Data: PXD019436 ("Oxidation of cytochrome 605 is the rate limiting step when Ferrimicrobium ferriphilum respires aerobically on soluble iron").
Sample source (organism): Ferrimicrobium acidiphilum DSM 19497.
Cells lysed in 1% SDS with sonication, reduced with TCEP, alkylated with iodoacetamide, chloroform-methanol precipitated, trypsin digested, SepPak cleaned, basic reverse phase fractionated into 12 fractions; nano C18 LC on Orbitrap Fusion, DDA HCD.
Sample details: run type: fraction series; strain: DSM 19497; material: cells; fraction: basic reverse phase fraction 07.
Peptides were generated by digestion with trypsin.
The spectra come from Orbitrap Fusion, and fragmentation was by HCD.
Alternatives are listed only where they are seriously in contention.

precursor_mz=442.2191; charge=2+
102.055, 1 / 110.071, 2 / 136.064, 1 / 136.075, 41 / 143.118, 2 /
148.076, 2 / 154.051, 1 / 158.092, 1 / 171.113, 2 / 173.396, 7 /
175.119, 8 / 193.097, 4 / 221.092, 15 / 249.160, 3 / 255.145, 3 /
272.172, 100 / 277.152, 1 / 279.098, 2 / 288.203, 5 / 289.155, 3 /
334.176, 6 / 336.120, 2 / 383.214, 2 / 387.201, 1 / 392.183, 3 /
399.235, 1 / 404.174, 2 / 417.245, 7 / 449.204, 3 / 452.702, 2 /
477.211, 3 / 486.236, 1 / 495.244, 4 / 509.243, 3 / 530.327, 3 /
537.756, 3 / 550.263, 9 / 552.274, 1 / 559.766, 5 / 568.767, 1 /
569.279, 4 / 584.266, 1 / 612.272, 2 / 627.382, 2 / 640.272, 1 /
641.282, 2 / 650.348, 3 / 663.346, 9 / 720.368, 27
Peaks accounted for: 136.075 -> immonium Y, 143.118 -> int. GL-CO, 158.092 -> y1-NH3, 171.113 -> int. GL, 175.119 -> y1, 193.097 -> a2, 221.092 -> b2, 249.160 -> int. LY-CO, 255.145 -> y2-NH3, 272.172 -> y2, 277.152 -> int. LY, 279.098 -> int. YD, 334.176 -> b3, 387.201 -> y3, 392.183 -> int. LYD, 449.204 -> int. GLYD, 550.263 -> y4, 612.272 -> b5, 663.346 -> y5, 720.368 -> y6
Possible identities:
1. YGLYDPR, probability 99%
Modifications: none
Calculated mass: 882.4236 Da
Source protein: Bacterial membrane protein YfhO (FEAC_03120, A0A0D8FXK0)
Precursor neutral mass: 882.424 Da